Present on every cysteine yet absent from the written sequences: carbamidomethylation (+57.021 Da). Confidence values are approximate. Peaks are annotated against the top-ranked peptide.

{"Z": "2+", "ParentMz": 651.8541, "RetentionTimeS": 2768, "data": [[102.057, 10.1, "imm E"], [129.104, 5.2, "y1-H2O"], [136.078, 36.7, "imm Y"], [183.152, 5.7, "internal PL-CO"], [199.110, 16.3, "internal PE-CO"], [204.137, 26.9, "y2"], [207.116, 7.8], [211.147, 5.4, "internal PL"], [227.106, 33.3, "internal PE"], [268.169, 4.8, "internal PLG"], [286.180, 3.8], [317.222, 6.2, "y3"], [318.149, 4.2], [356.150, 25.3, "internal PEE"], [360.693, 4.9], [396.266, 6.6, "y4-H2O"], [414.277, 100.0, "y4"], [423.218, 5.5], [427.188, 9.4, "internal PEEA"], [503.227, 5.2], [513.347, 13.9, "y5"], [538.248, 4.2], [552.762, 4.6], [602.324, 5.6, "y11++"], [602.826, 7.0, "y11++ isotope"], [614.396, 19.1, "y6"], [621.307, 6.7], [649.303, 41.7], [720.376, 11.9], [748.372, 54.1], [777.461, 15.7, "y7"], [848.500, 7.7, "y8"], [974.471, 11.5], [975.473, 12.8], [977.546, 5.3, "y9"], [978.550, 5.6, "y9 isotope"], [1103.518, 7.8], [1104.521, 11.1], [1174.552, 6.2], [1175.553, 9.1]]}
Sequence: VPEEAYTVPLGK
Confidence: 90%
Other candidates: nothing close
Molecular formula: C60H95N13O19
Calculated mass: 1301.6867 Da
Explained intensity: 64%
Bonds covered: 9 of 11
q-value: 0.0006
Protein: Alpha-ketoacid dehydrogenase subunit beta (RAK27_16745, A0AAW9KDU2)
Location: 184-195
Measured neutral mass: 1301.694 Da
Specificity: one end was not made by the enzyme

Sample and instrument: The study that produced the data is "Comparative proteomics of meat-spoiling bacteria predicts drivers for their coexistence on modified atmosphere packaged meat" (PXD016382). The sample: material: bacterial cells; medium: meat simulation medium; time: exponential growth phase. Digestion of the proteins employed trypsin. These are HCD spectra acquired on Q Exactive HF-X.